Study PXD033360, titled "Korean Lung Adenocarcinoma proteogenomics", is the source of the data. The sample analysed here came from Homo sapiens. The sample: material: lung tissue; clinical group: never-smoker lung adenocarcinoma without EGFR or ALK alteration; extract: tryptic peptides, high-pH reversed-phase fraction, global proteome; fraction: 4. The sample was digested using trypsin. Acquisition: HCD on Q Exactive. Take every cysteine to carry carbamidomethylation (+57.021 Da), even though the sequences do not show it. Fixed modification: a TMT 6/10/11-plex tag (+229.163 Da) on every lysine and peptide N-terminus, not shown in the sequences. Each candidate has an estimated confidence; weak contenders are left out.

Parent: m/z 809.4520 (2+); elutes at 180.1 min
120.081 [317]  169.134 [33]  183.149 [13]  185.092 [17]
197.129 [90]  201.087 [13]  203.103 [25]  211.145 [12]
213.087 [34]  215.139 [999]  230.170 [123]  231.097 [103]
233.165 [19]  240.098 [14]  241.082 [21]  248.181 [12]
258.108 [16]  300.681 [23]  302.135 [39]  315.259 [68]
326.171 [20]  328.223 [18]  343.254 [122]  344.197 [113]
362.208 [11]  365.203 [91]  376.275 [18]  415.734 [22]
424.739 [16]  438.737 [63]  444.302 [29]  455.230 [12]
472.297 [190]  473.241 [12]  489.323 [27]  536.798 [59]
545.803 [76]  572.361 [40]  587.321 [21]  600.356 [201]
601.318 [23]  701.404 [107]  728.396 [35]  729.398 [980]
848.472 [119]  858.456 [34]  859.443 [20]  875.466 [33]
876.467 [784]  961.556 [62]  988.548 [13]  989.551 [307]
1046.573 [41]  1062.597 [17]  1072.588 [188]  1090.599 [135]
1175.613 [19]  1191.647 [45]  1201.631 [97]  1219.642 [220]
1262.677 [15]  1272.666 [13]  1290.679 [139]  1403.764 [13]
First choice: IEQEFLTEALPV
Reliability: 99%
Modifications: only the fixed ones; Molecular formula: C72[13C]4H121N14[15N]O23; Monoisotopic mass: 1616.8864 Da; Error: +1.9 ppm; Explained intensity: 89%; Bond coverage: 10 of 11; Precursor neutral mass: 1616.889 Da; Specificity: one end was not made by the enzyme; Order not fixed by the main ion series: P11-V12
Peak annotations:
Imm-F 120.081
int(LP-CO) 183.149
y2-H2O 197.129
int(EA) 201.087
int(TE-CO) 203.103
int(LP) 211.145
int(TE-H2O) 213.087
y2 215.139
tag ion 230.170
int(TE) 231.097
int(EQ-H2O) 240.098
int(EQ) 258.108
int(TEA) 302.135
a1 315.259
y3 328.223
b1 343.254
int(FLT-H2O) 344.197
int(FLT) 362.208
a2 444.302
b2 472.297
a3 572.361
b3 600.356
a4 701.404
b4 729.398
a5 848.472
b5-H2O 858.456
b5-NH3 859.443
b5 876.467
a6 961.556
b6 989.551
a7 1062.597
b7-H2O 1072.588
b7 1090.599
a8 1191.647
b8-H2O 1201.631
b8 1219.642
a9 1262.677
b9-H2O 1272.666
b9 1290.679
b10 1403.764